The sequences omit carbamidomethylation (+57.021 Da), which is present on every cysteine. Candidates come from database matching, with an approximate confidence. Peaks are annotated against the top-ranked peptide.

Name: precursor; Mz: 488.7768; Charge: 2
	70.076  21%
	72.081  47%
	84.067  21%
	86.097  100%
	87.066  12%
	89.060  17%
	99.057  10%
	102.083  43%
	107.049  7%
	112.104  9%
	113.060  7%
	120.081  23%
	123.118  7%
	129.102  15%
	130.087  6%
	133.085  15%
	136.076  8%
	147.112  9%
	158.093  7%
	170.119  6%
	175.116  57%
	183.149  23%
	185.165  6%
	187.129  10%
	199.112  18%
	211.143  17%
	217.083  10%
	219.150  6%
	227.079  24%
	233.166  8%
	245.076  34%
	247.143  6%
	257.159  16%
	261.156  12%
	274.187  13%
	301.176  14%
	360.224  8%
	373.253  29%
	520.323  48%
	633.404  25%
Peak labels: 175.116 [y1 +R], 274.187 [y2 +V], 373.253 [y3 +V], 520.323 [y4 +F], 633.404 [y5 +L], 245.076 [b2 +ED], 158.093 [y1-NH3], 257.159 [y2-NH3], 217.083 [a2], 219.150 [FV-CO internal], 233.166 [LF-CO internal], 247.143 [FV internal], 261.156 [LF internal], 360.224 [VLF internal], 72.081 [imm V], 86.097 [imm L/I], 120.081 [imm F]
Rank 1: EDVLFVVR
ID confidence: almost certain, 99%
PTMs: none; Chemical formula: C45H73N11O13; Calculated monoisotopic mass: 975.5389 Da; Error: +0.1 ppm; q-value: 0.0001; Source protein: VPS10 domain-containing receptor SorCS2 (Sorcs2, Q9EPR5); Position in protein: 798-805; Neutral mass: 975.539 Da

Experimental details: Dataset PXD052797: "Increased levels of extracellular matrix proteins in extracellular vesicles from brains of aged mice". Origin (species): Mus musculus. Sample conditions: strain: C57BL/6J; material: brain extracellular vesicles. Protease for the digest: trypsin. Spectrometer: Q Exactive HF.